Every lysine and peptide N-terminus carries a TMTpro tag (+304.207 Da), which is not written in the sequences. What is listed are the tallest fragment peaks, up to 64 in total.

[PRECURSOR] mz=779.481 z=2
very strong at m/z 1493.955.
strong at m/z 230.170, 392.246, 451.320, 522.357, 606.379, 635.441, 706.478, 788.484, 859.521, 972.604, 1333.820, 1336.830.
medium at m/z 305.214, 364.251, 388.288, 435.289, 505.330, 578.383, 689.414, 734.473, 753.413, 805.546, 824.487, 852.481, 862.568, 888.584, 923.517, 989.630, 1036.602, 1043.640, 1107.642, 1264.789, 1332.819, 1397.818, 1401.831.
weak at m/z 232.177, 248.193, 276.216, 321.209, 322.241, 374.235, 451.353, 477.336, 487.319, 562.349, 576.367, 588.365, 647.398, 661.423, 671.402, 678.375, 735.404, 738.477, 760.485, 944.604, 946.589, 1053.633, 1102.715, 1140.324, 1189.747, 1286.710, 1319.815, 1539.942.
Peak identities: y1 +K at 451.320 | y2 +A at 522.357 | y3 +L at 635.441 | y4 +A at 706.478 | y5 +V at 805.546 | y7 +TM(+15.99) at 1053.633 | b1 +S at 392.246 | b2 +L at 505.330 | b3 +T at 606.379 | b4 +M(+15.99) at 753.413 | b5 +V at 852.481 | b6 +A at 923.517 | b7 +L at 1036.602 | b8 +A at 1107.642 | y6-CH4SO at 888.584 | y7-CH4SO at 989.630 | y8-CH4SO at 1102.715 | b2-H2O at 487.319 | b3-H2O at 588.365 | b4-CH4SO at 689.414 | b4-H2O at 735.404 | b5-CH4SO at 788.484 | b6-CH4SO at 859.521 | b7-CH4SO at 972.604 | b8-CH4SO at 1043.640 | a1 at 364.251 | a2 at 477.336 | a3 at 578.383 | a5 at 824.487 | tag ion at 305.214
Potential peptides: {"SLTM(+15.99)VALAK": "very high"}
PTMs: oxidation on M4
Molecular formula: C57[13C]14H126N12[15N]4O19S
Calculated monoisotopic mass: 1556.9457 Da
Intensity explained: 57%
Bond coverage: 8 of 8
Protein: Serine beta-lactamase-like protein LACTB, mitochondrial (Lactb, Q9EP89)
Position in protein: 166-174
Protein's organism: Mus musculus

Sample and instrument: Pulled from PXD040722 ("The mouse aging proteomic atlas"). The sample under study is from Mus musculus. Experimental condition: strain: C57BL/6J; genotype: wild type; mixed in run: ages 6, 15, 24 and 30 months. For digestion, trypsin was used. Acquisition instrument: Orbitrap Fusion Lumos.